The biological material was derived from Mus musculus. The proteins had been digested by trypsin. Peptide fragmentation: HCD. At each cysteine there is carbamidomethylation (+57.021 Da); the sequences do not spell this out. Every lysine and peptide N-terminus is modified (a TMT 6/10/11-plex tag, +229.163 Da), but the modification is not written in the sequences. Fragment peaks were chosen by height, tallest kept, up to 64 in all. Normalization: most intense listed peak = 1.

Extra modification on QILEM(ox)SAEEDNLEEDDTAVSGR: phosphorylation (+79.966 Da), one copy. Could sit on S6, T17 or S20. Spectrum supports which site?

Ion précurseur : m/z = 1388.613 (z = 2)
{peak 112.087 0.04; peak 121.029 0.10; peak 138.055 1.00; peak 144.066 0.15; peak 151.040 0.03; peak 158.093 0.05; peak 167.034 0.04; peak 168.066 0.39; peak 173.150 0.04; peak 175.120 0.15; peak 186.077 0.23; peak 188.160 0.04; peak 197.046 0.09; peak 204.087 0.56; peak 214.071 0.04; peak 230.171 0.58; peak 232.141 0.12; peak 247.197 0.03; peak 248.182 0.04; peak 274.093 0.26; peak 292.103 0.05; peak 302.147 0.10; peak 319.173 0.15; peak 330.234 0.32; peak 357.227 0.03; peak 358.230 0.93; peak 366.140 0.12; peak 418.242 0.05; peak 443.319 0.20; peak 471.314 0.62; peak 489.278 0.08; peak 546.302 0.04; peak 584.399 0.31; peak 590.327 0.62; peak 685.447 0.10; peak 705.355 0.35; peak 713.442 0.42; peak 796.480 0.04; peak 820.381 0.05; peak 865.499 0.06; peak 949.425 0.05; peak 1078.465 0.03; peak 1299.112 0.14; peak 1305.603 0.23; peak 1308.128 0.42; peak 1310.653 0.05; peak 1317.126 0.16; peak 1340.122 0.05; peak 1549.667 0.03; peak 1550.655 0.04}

The modified residue is S6: QILEM(ox)S(ph)AEEDNLEEDDTAVSGR. Placement on S6 fits y6 at 590.327, y7 at 705.355 and y12 at 1305.603; placement on T17 does not. There is a fit between y6 at 590.327, y7 at 705.355 and y12 at 1305.603 and S6, and none between y6 at 590.327, y7 at 705.355 and y12 at 1305.603 and S20.

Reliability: 0.99
Fragment assignments: imm. R-17 112.087, y1-17 158.093, y1 175.120, whole tag 230.171, y2 232.141, y3-17 302.147, y3 319.173, a1 330.234, b1 358.230, y4 418.242, a2 443.319, b2 471.314, y5 489.278, b3 584.399, y6 590.327, a4 685.447, y7 705.355, b4 713.442, b5-64 796.480, y8 820.381, y9 949.425, y10 1078.465, y12 1305.603, y14 1549.667